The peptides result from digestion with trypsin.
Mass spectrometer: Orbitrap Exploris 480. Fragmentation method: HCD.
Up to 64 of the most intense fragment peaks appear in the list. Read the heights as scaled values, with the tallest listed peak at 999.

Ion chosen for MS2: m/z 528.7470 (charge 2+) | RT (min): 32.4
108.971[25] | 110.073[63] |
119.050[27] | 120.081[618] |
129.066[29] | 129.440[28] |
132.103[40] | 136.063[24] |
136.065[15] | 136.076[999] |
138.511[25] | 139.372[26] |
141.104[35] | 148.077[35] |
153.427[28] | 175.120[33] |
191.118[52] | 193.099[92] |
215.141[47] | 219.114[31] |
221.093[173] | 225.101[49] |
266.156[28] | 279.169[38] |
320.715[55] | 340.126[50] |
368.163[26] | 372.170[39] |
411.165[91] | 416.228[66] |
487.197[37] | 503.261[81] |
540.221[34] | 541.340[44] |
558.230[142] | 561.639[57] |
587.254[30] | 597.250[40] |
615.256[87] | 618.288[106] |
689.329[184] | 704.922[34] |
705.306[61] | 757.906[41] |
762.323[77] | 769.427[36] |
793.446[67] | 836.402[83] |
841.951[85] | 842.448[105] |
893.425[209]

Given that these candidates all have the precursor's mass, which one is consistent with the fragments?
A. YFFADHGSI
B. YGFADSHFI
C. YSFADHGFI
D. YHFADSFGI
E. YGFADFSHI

Answer B: YGFADSHFI.

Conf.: confident, 99%
Ion assignments: 132.103 = y1 | 279.169 = y2 | 416.228 = y3 | 503.261 = y4 | 618.288 = y5 | 689.329 = y6 | 836.402 = y7 | 893.425 = y8 | 221.093 = b2 | 368.163 = b3 | 193.099 = a2 | 191.118 = FA-CO internal | 219.114 = FA internal | 225.101 = SH internal | 340.126 = DSH internal | 372.170 = SHF internal | 411.165 = ADSH internal | 487.197 = DSHF internal | 110.073 = immonium H | 120.081 = immonium F | 136.076 = immonium Y